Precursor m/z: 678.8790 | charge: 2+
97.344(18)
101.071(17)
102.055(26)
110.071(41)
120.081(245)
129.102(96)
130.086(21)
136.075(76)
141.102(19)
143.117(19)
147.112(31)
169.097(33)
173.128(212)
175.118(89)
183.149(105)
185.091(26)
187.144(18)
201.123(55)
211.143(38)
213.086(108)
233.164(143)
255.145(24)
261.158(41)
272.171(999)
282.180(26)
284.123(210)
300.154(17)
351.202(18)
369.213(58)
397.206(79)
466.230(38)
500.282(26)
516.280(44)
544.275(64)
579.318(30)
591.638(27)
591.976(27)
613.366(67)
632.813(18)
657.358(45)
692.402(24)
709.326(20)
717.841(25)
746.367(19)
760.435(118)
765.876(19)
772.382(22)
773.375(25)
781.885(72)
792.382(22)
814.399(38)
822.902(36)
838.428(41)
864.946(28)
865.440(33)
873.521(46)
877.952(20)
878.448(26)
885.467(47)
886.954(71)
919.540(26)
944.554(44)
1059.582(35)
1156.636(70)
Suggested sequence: SLPDALFIIDPR, probability 99%
Modifications: none; Calculated monoisotopic mass: 1355.7449 Da; Bond coverage: 9 of 11; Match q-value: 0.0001; Precursor neutral mass: 1355.743 Da
Fragment assignments:
| m/z | ion |
|---|---|
| 272.171 | y2+ |
| 120.081 | immonium F |
| 173.128 | a2+ |
| 284.123 | internal PDA |
| 233.164 | internal LF-CO |
| 760.435 | y6+ |
| 213.086 | internal PD |
| 183.149 | internal LP-CO |
| 175.118 | y1+ |
| 397.206 | internal LPDA |
| 1156.636 | y10+ |
| 613.366 | y5+ |
| 544.275 | internal PDALF |
| 201.123 | b2+ |
| 873.521 | y7+ |
| 657.358 | internal PDALFI |
| 944.554 | y8+ |
| 261.158 | internal LF |
| 211.143 | internal LP |
| 466.230 | b5-H2O+ |
| 1059.582 | y9+ |
| 579.318 | b6-H2O+ |
| 185.091 | internal PD-CO |
| 500.282 | y4+ |
| 255.145 | y2-NH3+ |
| 300.154 | internal DAL |

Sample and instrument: Organism of origin: Moorella thermoacetica ATCC 39073. The digesting enzyme was trypsin. Which instrument and fragmentation? Exactive Plus and HCD.